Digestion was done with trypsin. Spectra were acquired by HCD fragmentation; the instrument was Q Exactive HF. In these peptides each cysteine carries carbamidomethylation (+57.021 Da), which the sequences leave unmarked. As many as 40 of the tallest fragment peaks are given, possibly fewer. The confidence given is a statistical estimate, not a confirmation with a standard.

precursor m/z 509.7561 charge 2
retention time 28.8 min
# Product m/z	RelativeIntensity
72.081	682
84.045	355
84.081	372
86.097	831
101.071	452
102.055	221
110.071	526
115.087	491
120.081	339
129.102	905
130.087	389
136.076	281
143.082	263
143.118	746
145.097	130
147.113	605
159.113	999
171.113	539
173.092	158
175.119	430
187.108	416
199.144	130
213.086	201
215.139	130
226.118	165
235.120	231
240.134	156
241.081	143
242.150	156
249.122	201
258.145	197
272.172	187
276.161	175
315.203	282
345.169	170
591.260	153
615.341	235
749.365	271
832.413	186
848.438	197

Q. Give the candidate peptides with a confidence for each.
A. SVLQEDAEK 0.99

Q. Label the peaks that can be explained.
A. immonium V 72.081 | immonium E-H2O 84.045 | immonium K-NH3 84.081 | immonium L/I 86.097 | immonium Q 101.071 | immonium E 102.055 | y1-H2O 129.102 | y1-NH3 130.087 | y1 147.113 | a2 159.113 | b2 187.108 | y2-H2O 258.145 | y2 276.161 | y5 591.260 | y7 832.413

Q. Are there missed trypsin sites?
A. There are none.

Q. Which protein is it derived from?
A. Rab GTPase-binding effector protein 1 (Rabep1, O35551, Mus musculus), residues 246 to 254; the same sequence is also encoded elsewhere (other genes: 1).